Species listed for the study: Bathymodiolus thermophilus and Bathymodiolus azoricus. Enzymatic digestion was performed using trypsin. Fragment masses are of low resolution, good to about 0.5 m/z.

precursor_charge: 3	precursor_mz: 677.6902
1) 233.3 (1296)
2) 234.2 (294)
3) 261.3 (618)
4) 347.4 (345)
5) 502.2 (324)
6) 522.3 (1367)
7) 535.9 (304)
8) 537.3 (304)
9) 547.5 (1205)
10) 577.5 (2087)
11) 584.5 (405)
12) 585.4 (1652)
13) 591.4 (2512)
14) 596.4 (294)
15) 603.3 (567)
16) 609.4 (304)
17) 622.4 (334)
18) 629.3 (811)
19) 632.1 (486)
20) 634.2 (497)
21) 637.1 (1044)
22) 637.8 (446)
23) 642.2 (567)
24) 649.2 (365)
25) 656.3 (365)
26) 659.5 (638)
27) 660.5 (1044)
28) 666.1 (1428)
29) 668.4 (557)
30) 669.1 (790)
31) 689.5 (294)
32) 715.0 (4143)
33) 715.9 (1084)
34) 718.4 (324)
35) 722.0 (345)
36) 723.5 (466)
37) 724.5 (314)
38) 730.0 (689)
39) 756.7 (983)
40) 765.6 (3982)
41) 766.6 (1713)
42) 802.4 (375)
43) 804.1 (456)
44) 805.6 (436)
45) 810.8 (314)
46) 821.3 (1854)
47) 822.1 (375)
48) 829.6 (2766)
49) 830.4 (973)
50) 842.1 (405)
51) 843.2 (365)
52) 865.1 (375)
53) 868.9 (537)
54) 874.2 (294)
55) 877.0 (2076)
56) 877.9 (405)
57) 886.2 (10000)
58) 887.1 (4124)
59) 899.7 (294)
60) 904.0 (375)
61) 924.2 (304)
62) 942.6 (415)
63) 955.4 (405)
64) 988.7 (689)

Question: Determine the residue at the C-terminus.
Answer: It is lysine (K).

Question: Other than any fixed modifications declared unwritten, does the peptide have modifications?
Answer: No modifications to list.

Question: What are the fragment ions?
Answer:
886.2 → y16++
715.0 → y13++
765.6 → y14++
829.6 → y15++
591.4 → y16+++
877.0 → y16-H2O++
522.3 → y9++
233.3 → a2+
637.1 → y11++
660.5 → b6+ or b12++
988.7 → b9+
603.3 → b5+
942.6 → y17++
502.2 → b4+
899.7 → b16++

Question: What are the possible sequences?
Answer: FLLQTGVNDPFSHLDLSK
Match confidence: 99%